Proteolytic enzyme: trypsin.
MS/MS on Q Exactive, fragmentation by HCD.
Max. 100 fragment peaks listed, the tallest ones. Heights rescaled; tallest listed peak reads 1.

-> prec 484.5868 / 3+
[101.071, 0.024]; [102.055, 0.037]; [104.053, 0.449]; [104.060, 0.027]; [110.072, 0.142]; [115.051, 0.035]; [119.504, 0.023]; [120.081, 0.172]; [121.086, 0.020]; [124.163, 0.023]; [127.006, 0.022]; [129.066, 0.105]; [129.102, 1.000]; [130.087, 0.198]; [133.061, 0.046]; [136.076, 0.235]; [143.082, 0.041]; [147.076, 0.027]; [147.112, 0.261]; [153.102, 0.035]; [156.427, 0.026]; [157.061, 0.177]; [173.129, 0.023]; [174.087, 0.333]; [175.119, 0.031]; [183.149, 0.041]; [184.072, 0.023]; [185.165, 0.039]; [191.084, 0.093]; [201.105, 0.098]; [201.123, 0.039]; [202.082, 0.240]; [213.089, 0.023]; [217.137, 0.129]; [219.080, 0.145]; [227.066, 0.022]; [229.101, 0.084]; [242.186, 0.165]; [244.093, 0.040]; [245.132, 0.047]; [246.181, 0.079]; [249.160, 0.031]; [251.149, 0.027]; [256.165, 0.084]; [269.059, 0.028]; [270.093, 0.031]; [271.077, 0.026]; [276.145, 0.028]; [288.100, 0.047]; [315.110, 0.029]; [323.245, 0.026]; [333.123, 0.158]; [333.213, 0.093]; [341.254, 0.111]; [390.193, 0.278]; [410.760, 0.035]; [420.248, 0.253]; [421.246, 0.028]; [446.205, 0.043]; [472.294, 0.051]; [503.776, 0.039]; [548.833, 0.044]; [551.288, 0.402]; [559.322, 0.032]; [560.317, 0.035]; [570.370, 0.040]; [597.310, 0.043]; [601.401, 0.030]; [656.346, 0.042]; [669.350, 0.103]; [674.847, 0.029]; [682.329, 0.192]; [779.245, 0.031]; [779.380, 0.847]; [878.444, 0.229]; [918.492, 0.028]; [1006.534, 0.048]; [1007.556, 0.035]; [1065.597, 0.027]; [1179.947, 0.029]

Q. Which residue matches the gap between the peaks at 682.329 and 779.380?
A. Measured gap 97.051 versus residue mass 97.053: a match to proline (P).

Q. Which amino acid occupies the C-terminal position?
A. Lysine (K).

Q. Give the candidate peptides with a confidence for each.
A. NSMIKVPMMSSVK [near certain]

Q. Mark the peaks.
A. 147.112: y1+, 246.181: y2+, 333.213: y3+, 420.248: y4+, 551.288: y5+, 276.145: y5++, 682.329: y6+, 779.380: y7+, 390.193: y7++, 878.444: y8+, 1006.534: y9+, 503.776: y9++, 560.317: y10++, 669.350: y12++, 202.082: b2+, 333.123: b3+, 446.205: b4+, 129.102: y1-H2O+, 130.087: y1-NH3+, 184.072: b2-H2O+, 315.110: b3-H2O+, 656.346: b6-NH3+, 174.087: a2+, 191.084: internal-SM-CO, 201.105: internal-PM-CO, 217.137: internal-MI-CO, 219.080: internal-SM, 229.101: internal-PM, 242.186: internal-IK, 245.132: internal-MI, 341.254: internal-IKV, 472.294: internal-MIKV, 104.053: imm M

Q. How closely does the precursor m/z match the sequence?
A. Taking 484.5855 as the calculated m/z, the error equals +2.7 ppm.

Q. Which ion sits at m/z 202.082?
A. Ion: b2+. m/z: 202.082. Corresponds to the first 2 residues (NS), charge 1+.

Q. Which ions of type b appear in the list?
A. b2, b3 and b4.